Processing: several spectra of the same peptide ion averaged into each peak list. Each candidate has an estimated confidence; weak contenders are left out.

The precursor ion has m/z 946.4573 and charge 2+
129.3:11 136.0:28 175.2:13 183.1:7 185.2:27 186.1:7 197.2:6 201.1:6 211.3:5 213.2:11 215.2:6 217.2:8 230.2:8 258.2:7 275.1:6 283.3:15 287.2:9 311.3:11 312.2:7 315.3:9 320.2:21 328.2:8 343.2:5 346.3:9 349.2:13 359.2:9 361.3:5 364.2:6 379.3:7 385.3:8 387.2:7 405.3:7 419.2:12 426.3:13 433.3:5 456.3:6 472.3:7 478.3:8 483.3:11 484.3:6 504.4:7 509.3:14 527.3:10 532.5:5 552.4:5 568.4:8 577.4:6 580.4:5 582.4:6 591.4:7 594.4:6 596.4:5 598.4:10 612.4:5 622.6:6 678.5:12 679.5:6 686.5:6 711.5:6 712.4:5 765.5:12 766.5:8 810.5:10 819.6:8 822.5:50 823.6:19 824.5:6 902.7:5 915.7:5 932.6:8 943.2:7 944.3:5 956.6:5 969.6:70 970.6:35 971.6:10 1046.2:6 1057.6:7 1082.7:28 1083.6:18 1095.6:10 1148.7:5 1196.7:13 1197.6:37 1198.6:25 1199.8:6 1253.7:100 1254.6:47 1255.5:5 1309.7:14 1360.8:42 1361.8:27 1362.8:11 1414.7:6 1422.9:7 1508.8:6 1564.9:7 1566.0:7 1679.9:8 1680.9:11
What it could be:
  VIDGFYDIFGSSIESSR (very strong)
PTMs: none
Formula: C85H126N20O29
Calculated mass: 1890.9000 Da
Intensity explained: 45%
Backbone bonds with an ion: 14 of 16
Explained peaks: y1 at 175.2 | y3 at 349.2 | y4 at 478.3 | y5 at 591.4 | y6 at 678.5 | y7 at 765.5 | y8 at 822.5 | y9 at 969.6 | y10 at 1082.7 | y11 at 1197.6 | y12 at 1360.8 | y14 at 1564.9 | y15 at 1679.9 | b2 at 213.2 | b3 at 328.2 | b4 at 385.3 | b5 at 532.5 | b7 at 810.5 | b13 at 1414.7 | b3-NH3 at 311.3 | b11-H2O at 1196.7 | a2 at 185.2 | a5 at 504.4 | y6 13C at 679.5 | y7 13C at 766.5 | y8 13C at 823.6 | y9 13C at 970.6 | y10 13C at 1083.6 | y11 13C at 1198.6 | y12 13C at 1361.8 | y14 13C at 1566.0

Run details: Organism of origin: Zea mays. Fragmentation by HCD. Fragments were measured at unit resolution, so match them within 0.5 m/z.